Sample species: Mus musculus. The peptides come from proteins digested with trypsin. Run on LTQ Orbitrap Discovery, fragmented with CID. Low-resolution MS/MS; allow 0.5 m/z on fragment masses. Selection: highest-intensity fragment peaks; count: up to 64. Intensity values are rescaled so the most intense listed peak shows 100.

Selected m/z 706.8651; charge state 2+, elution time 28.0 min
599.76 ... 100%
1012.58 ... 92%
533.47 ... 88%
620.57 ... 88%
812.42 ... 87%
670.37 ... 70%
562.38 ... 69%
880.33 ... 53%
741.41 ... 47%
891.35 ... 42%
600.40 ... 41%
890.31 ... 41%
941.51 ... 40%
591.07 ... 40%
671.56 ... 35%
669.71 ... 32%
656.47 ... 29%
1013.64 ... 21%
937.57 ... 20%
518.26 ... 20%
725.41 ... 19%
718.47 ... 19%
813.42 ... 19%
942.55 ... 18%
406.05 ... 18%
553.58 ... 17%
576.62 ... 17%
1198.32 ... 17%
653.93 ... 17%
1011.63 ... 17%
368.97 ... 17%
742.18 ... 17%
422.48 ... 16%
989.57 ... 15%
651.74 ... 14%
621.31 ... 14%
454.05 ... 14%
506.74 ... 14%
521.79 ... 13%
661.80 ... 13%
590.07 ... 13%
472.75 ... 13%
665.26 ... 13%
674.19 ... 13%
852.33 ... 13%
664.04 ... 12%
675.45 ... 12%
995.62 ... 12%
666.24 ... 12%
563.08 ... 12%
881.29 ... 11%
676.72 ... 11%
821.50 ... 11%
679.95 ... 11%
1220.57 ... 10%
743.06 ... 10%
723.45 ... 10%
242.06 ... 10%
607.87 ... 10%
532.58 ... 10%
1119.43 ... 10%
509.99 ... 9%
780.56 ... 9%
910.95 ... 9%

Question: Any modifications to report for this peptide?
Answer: Yes. Modification list: carbamidomethylation on E3.

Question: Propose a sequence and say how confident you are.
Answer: TIE[+57.0215]AEAAHGTVTR
Estimated probability: 0.90
Next best: none found

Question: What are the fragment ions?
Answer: y5 (533.47), y6 (670.37), y7 (741.41), y8 (812.42), y9 (941.51), y10 (1012.58), y10^2 (506.74), y11^2 (599.76), y12^2 (656.47), b8 (880.33), b9 (937.57), y7-H2O (723.45), b7-H2O (725.41), b12-H2O (1220.57), y6 iso1 (671.56), y8 iso1 (813.42), b8 iso1 (881.29), y9 iso1 (942.55), y10 iso1 (1013.64)

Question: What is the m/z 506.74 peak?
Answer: m/z 506.74 is y10^2: the last 10 residues (AEAAHGTVTR), charge 2+.

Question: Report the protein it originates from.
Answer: Isocitrate dehydrogenase [NADP], mitochondrial (Idh2, P54071), residues 341 to 353.

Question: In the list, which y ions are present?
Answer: y5, y6, y7, y8, y9, y10, y11 and y12.

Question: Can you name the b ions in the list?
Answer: b8 and b9.